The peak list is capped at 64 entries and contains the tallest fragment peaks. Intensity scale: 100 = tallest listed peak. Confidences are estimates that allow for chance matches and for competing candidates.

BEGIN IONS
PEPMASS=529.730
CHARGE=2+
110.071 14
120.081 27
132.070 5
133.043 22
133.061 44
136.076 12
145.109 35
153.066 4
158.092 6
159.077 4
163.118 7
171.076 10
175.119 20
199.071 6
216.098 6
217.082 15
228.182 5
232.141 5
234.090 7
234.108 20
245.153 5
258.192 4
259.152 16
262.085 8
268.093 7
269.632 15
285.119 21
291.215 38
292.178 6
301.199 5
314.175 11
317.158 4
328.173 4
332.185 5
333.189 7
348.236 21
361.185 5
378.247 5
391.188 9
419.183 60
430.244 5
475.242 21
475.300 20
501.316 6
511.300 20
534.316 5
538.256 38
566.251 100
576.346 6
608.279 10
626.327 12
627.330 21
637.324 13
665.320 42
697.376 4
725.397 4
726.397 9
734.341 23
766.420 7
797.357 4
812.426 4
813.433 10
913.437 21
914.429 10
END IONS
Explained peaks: 120.081 F immonium, 133.043 C(cam) immonium, 133.061 y1, 145.109 intact tag, 216.098 y2-H2O, 217.082 y2-NH3, 234.108 y2, 259.152 b1, 391.188 a2, 419.183 b2, 538.256 a3, 566.251 b3, 637.324 a4, 665.320 b4
ID: [+144.1021]-NC[+57.0215]FVC[+57.0215]TN
Reliability: 98%
Elemental formula: C40[13C]3H67N12[15N]O14S2; Theoretical neutral mass: 1057.4443 Da; Matched intensity: 47%; Backbone bonds with an ion: 6 of 6; Organism: Mus musculus; Measured neutral mass: 1057.445 Da; Residues the ladder does not order: none

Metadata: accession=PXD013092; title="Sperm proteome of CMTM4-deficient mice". The sample material stems from Mus musculus. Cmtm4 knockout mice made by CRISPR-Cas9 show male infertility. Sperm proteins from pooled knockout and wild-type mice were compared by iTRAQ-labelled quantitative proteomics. Sample conditions: material: sperm; itraq mix: Cmtm4 knockout and wild type. Digest: trypsin. Source instrument: Q Exactive.